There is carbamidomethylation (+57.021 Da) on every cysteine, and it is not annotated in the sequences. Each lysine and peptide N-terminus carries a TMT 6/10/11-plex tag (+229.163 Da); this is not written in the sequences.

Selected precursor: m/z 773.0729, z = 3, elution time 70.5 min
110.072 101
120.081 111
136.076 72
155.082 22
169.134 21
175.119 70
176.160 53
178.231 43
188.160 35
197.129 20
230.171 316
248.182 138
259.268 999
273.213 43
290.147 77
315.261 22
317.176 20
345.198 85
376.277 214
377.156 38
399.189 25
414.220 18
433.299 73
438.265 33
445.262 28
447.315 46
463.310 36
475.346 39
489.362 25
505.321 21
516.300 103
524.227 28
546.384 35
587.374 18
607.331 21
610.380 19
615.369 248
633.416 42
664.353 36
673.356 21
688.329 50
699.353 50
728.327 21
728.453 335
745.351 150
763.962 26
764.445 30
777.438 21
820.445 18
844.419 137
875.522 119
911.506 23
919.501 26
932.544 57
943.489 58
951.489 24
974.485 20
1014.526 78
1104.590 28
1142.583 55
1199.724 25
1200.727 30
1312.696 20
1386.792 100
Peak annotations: 120.081 = imm. F, 175.119 = y1, 230.171 = tag ion, 290.147 = y2, 399.189 = int. PVSD, 445.262 = b2, 516.300 = b3, 587.374 = a4, 615.369 = b4, 688.329 = y6, 728.327 = y7-NH3, 728.453 = b5, 745.351 = y7, 844.419 = y8, 875.522 = b6, 932.544 = b7, 943.489 = y9, 1014.526 = y10, 1104.590 = b9, 1142.583 = y12
Candidates: {"NTAVLFGDGAGAAVVGPVSDDR": 0.99}
Modified residues: only the fixed ones
Bond coverage: 15 of 21
Source protein: Beta-ketoacyl-[acyl-carrier-protein] synthase III 1 (fabHA, O34746)
Residues: 152-173
Species: Bacillus subtilis
Observed mass: 2316.197 Da
Residues whose order the peaks leave open: N1-T2, D8-G9, G11-A12, P17-D20

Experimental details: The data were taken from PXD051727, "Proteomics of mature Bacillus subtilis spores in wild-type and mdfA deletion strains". The sample was obtained from Bacillus subtilis PY79. Conditions of this sample: strain: PY79; material: mature spores; extract: high pH reversed-phase peptide fraction; fraction: 4. For digestion, trypsin was used. The spectra were recorded on Orbitrap Fusion.